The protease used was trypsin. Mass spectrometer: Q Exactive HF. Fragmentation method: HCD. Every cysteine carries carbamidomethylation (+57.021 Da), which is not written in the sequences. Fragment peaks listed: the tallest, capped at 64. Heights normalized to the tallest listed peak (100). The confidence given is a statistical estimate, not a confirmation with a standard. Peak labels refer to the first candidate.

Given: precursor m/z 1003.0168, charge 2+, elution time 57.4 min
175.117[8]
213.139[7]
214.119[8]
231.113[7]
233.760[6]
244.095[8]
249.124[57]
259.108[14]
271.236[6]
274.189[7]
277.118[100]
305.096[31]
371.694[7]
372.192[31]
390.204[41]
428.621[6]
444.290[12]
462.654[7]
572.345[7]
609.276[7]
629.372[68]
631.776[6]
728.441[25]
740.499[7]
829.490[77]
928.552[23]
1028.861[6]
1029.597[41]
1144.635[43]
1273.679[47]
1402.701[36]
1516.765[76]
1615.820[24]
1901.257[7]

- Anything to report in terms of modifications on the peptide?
  None.

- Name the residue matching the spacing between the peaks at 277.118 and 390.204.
  Here the gap is 113.086, a match for leucine or isoleucine (L/I) with its residue mass of 113.084.

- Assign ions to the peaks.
  175.12 y1 +R
274.19 y2 +V
444.29 y4 +GI
572.35 y5 +Q
629.37 y6 +G
728.44 y7 +V
829.49 y8 +T
928.55 y9 +V
1029.60 y10 +T
1144.64 y11 +D
1273.68 y12 +E
1402.70 y13 +E
1516.77 y14 +N
1615.82 y15 +V
277.12 b2 +EF
390.20 b3 +L
259.11 b2-H2O
372.19 b3-H2O
249.12 a2
214.12 internal VN

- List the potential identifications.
  EFLVNEEDTVTVGQGIVR
Estimated probability: 0.99

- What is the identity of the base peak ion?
  It is b2 at m/z 277.118: the first 2 residues (EF), charge 1+.

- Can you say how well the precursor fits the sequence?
  Theoretical m/z = 1003.0155, thus error = +1.3 ppm.

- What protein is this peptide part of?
  dihydrolipoyllysine-residue succinyltransferase (SMACR_08326, A0A8S8ZL88), residues 96 to 113.

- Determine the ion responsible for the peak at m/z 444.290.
  m/z 444.290 is y4: the last 4 residues (GIVR), charge 1+.